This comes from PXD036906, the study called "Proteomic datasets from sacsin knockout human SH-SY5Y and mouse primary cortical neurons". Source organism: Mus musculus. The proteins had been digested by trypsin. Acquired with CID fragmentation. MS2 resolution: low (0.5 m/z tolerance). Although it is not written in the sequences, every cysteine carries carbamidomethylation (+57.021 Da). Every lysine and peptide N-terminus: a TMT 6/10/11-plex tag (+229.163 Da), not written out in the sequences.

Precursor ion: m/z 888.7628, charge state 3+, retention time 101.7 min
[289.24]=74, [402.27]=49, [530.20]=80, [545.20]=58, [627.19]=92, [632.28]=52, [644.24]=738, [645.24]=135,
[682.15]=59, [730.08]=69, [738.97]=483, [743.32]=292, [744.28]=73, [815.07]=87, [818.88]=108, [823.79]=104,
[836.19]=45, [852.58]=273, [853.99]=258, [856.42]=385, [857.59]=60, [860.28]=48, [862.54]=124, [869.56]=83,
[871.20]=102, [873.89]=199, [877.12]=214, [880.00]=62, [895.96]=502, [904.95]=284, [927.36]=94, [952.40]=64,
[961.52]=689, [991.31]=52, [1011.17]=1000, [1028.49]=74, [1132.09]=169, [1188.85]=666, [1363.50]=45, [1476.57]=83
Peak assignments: [(289.24, "y2"), (402.27, "y3"), (530.20, "y4"), (644.24, "y5"), (743.32, "y6"), (856.42, "y7"), (927.36, "y8"), (1028.49, "y9"), (545.20, "b3"), (632.28, "b4"), (991.31, "b8"), (1363.50, "b11"), (682.15, "b11^2+"), (1476.57, "b12"), (738.97, "b12^2+"), (818.88, "b13^2+"), (869.56, "b14^2+"), (904.95, "b15^2+"), (961.52, "b16^2+"), (1011.17, "b17^2+"), (1132.09, "b19^2+"), (1188.85, "b20^2+"), (627.19, "y5-NH3"), (860.28, "b14-H2O^2+"), (895.96, "b15-H2O^2+"), (952.40, "b16-H2O^2+"), (645.24, "y5 isotope"), (744.28, "y6 isotope"), (857.59, "y7 isotope")]
Assignment: EGESSGSQEDQLCTALVNQLNR
Match probability: 0.99
Calculated monoisotopic mass: 2663.2660 Da
Explained intensity: 81%
Backbone bonds with an ion: 13 of 21